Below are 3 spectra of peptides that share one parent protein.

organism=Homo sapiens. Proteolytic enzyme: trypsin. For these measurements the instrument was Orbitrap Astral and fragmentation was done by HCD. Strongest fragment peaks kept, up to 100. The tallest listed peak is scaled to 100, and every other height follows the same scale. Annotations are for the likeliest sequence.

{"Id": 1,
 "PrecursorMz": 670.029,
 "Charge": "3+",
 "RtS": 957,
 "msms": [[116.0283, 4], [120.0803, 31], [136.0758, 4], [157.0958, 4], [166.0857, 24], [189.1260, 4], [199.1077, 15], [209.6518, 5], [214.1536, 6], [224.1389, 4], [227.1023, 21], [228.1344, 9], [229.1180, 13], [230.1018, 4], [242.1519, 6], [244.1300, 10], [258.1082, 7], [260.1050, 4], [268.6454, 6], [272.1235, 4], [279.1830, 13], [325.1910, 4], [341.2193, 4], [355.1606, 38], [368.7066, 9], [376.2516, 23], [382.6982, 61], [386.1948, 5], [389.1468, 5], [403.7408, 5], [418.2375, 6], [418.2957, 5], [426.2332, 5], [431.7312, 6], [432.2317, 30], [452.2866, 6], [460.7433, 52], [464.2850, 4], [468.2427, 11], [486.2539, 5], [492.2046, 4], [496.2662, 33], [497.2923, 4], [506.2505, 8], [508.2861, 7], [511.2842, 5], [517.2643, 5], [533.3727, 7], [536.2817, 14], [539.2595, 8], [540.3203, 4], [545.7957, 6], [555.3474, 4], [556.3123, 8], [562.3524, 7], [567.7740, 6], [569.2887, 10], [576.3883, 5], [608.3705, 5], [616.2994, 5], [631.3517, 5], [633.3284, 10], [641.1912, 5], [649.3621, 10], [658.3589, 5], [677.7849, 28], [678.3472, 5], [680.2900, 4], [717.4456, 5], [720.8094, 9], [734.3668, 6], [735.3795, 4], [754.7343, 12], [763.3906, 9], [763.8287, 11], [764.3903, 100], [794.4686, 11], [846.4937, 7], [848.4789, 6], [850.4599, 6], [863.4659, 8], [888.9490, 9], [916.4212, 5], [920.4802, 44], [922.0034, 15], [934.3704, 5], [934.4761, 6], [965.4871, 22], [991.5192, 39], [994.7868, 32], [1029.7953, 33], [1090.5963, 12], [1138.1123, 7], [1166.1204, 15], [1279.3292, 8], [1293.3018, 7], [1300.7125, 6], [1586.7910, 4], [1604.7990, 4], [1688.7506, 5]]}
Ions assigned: Imm-F 120.0803, y1 166.0857, VGA internal 228.1344, DVG internal 272.1235, GAVI internal 341.2193, PEQ internal 355.1606, b1 376.2516, C(cam)LD internal 389.1468, PEQL internal 468.2427, a2 508.2861, b2 536.2817, y5-NH3 616.2994, b3-H2O 631.3517, y5 633.3284, b3 649.3621, y6 734.3668, b4 764.3903, b5 863.4659, b6 920.4802, b7 991.5192, b8 1090.5963
Possible sequences:
1. (tmtpro)-AC(cam)LDVGAVIATPEQLF 99%

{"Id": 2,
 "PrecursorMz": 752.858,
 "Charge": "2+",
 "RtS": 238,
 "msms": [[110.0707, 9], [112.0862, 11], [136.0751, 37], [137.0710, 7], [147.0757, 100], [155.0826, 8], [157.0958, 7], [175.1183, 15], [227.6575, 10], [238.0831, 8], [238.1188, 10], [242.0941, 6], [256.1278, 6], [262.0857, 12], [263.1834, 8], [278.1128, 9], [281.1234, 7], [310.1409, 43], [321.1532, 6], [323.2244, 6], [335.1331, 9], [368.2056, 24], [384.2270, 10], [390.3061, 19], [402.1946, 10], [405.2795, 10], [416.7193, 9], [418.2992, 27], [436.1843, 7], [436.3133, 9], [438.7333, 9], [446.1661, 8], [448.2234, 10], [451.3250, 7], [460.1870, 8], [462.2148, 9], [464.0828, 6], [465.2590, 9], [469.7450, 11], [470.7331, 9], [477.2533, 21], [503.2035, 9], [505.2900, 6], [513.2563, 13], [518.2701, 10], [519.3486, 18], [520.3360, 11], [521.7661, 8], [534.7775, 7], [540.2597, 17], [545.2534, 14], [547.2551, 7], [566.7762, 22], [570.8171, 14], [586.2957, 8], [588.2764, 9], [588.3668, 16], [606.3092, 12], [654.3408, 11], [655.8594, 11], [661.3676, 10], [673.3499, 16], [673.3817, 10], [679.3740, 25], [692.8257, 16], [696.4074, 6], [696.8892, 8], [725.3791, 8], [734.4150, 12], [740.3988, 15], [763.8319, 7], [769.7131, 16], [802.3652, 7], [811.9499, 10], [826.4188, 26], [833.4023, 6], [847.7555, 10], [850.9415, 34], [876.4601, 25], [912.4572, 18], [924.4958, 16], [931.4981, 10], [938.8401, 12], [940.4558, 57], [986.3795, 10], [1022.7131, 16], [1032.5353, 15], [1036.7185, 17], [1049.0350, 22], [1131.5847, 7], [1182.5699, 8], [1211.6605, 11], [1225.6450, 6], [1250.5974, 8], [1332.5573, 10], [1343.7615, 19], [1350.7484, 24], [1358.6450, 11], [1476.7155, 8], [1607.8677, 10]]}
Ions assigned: Imm-Y 136.0751, y1 147.0757, PSA-H2O internal 238.1188, PSA internal 256.1278, y2 310.1409, a1 390.3061, b1 418.2992, b2 519.3486, y5-H2O 547.2551, b3-H2O 661.3676, b3 679.3740, b4 826.4188, b5-CH4SO 876.4601, a5 912.4572, b5 940.4558, y8 986.3795, b8-CH4SO 1131.5847, b9 1358.6450
Possible sequences:
1. (tmtpro)-ITC(cam)M(ox)NPSAYQ 99%

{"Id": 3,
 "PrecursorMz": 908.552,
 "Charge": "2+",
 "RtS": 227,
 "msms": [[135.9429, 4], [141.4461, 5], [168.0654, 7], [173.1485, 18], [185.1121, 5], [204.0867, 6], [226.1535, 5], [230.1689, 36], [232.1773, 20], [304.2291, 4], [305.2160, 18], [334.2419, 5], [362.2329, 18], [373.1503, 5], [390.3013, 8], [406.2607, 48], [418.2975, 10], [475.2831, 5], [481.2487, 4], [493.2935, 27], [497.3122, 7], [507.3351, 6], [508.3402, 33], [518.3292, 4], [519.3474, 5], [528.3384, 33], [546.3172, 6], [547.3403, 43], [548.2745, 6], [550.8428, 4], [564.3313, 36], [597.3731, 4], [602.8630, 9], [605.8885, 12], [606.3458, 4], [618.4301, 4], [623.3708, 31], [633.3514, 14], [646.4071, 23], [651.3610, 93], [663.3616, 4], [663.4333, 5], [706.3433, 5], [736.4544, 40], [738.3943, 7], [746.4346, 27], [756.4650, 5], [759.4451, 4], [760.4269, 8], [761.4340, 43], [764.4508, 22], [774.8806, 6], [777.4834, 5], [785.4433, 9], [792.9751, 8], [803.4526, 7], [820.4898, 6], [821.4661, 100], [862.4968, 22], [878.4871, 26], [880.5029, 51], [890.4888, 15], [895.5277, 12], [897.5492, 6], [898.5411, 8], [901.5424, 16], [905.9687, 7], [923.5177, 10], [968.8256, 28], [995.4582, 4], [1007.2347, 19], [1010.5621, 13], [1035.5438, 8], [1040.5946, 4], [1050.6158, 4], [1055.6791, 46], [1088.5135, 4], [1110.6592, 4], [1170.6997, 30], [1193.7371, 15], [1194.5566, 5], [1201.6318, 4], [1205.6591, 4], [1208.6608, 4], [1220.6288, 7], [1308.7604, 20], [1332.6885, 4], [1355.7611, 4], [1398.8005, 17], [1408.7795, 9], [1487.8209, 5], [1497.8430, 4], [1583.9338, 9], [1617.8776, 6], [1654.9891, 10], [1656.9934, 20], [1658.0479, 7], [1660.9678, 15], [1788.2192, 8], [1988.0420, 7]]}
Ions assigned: whole tag 305.2160, a1 390.3013, b1 418.2975, y2 508.3402, a2 519.3474, y4^2 528.3384, b2 547.3403, b5^2 597.3731, y3-NH3 606.3458, y3 623.3708, b3 646.4071, DK(tmtpro)N(deam) internal 663.3616, b4 761.4340, y4 1055.6791, y5 1170.6997, b5 1193.7371, b6 1308.7604, y7 1398.8005
Possible sequences:
1. (tmtpro)-IEVDK(tmtpro)N(deam)GK(tmtpro) 99%

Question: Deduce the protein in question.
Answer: Versican core protein (VCAN, P13611).